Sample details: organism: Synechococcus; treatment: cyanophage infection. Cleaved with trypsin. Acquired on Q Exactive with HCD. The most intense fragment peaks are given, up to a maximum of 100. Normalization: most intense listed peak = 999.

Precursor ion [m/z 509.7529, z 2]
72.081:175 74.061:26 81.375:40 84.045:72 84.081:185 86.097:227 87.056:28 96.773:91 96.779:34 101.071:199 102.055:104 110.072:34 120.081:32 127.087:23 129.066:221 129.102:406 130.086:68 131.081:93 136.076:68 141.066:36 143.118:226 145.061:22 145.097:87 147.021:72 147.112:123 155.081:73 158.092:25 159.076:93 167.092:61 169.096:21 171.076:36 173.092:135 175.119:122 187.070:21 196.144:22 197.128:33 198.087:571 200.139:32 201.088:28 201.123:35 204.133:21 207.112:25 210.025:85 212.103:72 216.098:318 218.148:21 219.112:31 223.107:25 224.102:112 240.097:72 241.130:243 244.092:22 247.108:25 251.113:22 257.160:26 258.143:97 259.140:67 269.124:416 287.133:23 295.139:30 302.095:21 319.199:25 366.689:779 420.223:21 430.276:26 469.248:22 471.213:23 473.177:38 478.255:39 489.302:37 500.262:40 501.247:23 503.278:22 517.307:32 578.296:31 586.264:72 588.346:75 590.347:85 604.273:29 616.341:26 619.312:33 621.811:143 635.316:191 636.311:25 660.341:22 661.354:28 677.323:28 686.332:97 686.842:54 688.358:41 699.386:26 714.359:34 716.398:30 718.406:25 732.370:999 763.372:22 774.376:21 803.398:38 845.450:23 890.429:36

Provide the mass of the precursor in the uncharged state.
The neutral mass is 1017.491 Da, from (m/z − 1.00728) × 2.

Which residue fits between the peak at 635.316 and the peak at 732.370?
The two peaks differ by 97.054; this matches proline (P), residue mass 97.053.

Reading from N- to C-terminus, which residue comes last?
K = lysine.

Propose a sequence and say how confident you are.
1) GASAPGGTC(cam)LK (99%)

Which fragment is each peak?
{"y7": 732.370, "y7^2": 366.689, "b3-H2O": 198.087, "b4-H2O": 269.124, "y1-H2O": 129.102, "b3": 216.098, "immonium L/I": 86.097, "b2": 129.066, "a2": 101.071, "y6": 635.316, "immonium K-NH3": 84.081, "y1": 147.112, "internal AS": 159.076, "internal AS-CO": 131.081, "internal PG": 155.081, "internal PGGTC(cam)L": 586.264, "internal PGG": 212.103, "y1-NH3": 130.086, "a4": 259.140, "internal PGGTC(cam)": 473.177, "internal AS-H2O": 141.066, "y7-H2O": 714.359, "y5": 578.296, "immonium T": 74.061, "b4": 287.133, "internal PG-CO": 127.087, "internal AP": 169.096, "y3": 420.223}

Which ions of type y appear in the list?
y1, y3, y5, y6 and y7.

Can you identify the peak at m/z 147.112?
That's y1 at m/z 147.112, in other words the last residue (K), charge 1+.